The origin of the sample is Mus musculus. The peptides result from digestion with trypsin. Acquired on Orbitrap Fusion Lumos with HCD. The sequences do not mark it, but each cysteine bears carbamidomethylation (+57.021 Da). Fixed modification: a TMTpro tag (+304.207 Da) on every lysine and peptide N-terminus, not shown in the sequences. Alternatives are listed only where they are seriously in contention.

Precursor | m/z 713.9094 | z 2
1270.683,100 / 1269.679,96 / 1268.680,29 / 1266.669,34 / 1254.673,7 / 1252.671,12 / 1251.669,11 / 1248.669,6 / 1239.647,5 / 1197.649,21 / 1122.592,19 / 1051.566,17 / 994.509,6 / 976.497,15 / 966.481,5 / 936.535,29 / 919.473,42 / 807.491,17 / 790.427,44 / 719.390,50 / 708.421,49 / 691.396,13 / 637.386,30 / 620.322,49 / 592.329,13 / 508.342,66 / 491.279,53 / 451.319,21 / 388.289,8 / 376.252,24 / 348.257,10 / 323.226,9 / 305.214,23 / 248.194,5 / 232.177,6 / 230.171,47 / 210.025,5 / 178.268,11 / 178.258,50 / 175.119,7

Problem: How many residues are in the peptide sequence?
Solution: 8 amino acid residues.

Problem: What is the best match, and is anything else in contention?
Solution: ADEVAEGK
Posterior probability: 99%

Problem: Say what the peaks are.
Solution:
508.342 → y2
491.279 → b2
719.390 → b4
708.421 → y4
620.322 → b3
790.427 → b5
919.473 → b6
637.386 → y3
936.535 → y6
376.252 → b1
305.214 → tag ion
451.319 → y1
1051.566 → y7
807.491 → y5
976.497 → b7
691.396 → y4-17
592.329 → a3
348.257 → a1

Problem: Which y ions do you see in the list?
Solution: y1, y2, y3, y4, y5, y6 and y7.

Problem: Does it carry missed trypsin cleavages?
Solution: No, none.

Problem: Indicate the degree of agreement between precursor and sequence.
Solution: The calculated m/z is 713.9053, so the error is +5.7 ppm.

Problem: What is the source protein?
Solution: Fumarate hydratase, mitochondrial (Fh, P97807), residues 121 to 128.